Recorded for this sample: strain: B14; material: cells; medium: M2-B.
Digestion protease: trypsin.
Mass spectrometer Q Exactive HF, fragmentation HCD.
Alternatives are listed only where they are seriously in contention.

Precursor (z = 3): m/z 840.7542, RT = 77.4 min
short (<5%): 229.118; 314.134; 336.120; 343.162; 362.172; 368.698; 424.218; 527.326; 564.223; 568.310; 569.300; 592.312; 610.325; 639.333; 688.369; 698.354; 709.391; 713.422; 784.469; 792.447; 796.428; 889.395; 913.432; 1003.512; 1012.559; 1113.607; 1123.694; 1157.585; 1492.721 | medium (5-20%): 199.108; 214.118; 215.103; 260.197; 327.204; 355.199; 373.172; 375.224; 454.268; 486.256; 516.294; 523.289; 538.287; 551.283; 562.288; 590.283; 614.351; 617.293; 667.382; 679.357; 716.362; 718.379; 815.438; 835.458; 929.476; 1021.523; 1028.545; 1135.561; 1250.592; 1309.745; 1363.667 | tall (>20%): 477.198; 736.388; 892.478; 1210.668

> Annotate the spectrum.
y2 260.20, y3 375.22, y4 538.29, y5 639.33, y6 736.39, y6++ 368.70, y7 835.46, y8 892.48, y9 1021.52, y10 1135.56, y11 1250.59, y12 1363.67, y13 1492.72, b2 215.10, b3 362.17, b6 617.29, b7 716.36, b8 815.44, b9 929.48, b10 1028.55, b11 1157.59, y6-H2O 718.38, y9-H2O 1003.51, b7-H2O 698.35, a7 688.37, internal-PT 199.11, internal-VN 214.12, internal-VE 229.12, internal-NVE 343.16, internal-PTGV 355.20, internal-PTGVV 454.27, internal-PTYD 477.20, internal-PTGVVN 568.31, internal-PTYDI 590.28

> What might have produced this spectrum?
VDFPTGVVNVELDNEGVPTYDIK
Probability: 99%
Alternatives: nothing close
Probable co-eluting peptide: SGVEIPAGSITTVVPTDLAVSPSPVK, charge 3, m/z 841.13; its peaks: b4 373.17, b5 486.26, y6 614.35, y7 713.42, y12 1210.67, y13 1309.75